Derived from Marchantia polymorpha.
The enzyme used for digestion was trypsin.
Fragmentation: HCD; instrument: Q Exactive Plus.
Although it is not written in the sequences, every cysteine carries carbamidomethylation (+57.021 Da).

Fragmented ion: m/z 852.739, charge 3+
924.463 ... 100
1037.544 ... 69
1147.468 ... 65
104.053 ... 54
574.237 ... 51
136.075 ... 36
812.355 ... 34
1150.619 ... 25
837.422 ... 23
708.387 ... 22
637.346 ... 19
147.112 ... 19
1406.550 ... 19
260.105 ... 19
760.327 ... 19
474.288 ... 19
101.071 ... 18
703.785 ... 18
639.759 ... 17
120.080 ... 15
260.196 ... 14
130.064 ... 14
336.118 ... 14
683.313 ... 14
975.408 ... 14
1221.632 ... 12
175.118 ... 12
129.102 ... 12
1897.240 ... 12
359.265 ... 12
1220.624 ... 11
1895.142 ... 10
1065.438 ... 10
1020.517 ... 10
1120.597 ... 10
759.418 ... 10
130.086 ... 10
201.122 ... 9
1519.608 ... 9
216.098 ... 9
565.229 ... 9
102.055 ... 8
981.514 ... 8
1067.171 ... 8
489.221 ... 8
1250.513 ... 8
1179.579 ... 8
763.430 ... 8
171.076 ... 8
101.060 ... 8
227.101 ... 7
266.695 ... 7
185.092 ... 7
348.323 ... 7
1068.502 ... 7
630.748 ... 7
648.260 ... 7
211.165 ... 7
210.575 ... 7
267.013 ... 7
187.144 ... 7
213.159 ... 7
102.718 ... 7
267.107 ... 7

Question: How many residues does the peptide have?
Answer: 22 amino acid residues.

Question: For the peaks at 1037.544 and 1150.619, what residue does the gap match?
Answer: Observed 113.075, residue mass 113.084, matched to leucine or isoleucine (L/I).

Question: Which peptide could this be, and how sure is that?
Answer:
- M[Oxidation]IHN[Deamidated]GIEYGDMQLISEAYDVLK: fairly high, 85%
- MIH[Oxidation]N[Deamidated]GIEYGDMQLISEAYDVLK: very low, 10%
Localization is not certain.

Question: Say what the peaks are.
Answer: 101.071 [Imm-Q], 102.055 [Imm-E], 104.053 [Imm-M], 129.102 [y1-H2O], 130.086 [y1-NH3], 136.075 [Imm-Y], 147.112 [y1], 201.122 [internal-IS], 213.159 [internal-VL], 260.105 [internal-MQ], 260.196 [y2], 336.118 [internal-YGD], 359.265 [y3], 474.288 [y4], 565.229 [b10-H2O++], 574.237 [b10++], 630.748 [b11-H2O++], 637.346 [y5], 639.759 [b11++], 683.313 [b6], 703.785 [b12++], 708.387 [y6], 760.327 [b13++], 812.355 [b7], 837.422 [y7], 924.463 [y8], 975.408 [b8], 1020.517 [y9-NH3], 1037.544 [y9], 1147.468 [b10], 1150.619 [y10], 1406.550 [b12]

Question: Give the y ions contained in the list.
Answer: y1, y2, y3, y4, y5, y6, y7, y8, y9 and y10.

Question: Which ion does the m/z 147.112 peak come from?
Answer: That's y1 at m/z 147.112, in other words the last residue (K), charge 1+.

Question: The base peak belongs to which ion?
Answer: At m/z 924.463: y8, corresponding to the last 8 residues (SEAYDVLK), charge 1+.

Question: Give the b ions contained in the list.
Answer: b6, b7, b8, b10, b11, b12 and b13.